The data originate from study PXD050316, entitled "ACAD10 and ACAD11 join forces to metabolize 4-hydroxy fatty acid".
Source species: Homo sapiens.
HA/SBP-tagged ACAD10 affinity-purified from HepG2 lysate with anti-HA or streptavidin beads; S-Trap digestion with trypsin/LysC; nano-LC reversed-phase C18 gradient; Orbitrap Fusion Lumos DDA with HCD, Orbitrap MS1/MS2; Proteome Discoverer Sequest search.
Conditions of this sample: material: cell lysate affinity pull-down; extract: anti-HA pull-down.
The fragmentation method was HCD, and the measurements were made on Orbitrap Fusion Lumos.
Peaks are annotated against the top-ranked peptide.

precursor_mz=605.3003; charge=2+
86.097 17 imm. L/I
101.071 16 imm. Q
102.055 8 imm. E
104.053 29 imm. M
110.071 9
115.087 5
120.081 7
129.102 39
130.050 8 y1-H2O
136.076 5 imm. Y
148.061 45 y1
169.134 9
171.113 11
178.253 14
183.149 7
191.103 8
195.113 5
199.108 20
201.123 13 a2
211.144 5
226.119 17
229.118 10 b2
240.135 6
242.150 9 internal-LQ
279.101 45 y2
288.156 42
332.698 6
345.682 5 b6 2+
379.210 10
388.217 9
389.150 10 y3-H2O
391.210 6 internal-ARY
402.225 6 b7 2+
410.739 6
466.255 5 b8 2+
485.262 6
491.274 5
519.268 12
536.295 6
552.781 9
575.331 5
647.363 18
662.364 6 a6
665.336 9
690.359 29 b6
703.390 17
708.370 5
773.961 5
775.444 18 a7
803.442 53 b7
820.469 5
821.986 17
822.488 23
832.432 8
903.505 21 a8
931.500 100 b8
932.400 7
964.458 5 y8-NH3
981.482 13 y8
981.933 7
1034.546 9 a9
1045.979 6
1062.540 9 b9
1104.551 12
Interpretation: VEARYALQME (0.99)
Formula: C52H84N14O17S
Calculated monoisotopic mass: 1208.5860 Da
Intensity explained: 55%
Bond coverage: 5 of 9
From protein: Keratin, type I cytoskeletal 18 (KRT18, P05783)
Protein's organism: Homo sapiens
Order taken from the database: V1-E2, A3-A6